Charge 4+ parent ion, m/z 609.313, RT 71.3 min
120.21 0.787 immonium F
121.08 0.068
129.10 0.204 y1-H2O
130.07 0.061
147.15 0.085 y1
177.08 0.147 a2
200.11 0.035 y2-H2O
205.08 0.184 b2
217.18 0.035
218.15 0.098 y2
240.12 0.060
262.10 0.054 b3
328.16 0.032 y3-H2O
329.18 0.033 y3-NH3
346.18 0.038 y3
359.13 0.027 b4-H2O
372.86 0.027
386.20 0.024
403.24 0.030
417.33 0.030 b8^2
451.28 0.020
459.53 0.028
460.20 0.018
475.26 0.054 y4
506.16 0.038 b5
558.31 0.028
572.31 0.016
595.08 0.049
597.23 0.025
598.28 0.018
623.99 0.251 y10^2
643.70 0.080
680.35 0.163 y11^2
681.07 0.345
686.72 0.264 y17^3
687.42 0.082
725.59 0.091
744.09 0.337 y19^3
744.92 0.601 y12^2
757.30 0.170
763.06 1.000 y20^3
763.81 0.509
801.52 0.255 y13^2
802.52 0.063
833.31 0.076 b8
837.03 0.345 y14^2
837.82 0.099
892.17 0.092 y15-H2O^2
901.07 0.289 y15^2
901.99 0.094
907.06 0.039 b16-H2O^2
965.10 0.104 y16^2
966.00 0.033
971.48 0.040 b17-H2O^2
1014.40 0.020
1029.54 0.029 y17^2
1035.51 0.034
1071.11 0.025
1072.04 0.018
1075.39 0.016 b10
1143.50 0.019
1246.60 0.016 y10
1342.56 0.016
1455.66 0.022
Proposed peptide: FGGN[+0.9840]EKQALELPRELFEEQAK
Posterior probability: 98%
Elemental formula: C108H168N28O36 | Bonds covered: 15 of 20 | Order not shown by the fragments: P12-E17

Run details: Proteins were digested with trypsin. For these measurements the instrument was Orbitrap Fusion and fragmentation was done by HCD. Expect fragment mass errors of up to 0.5 m/z.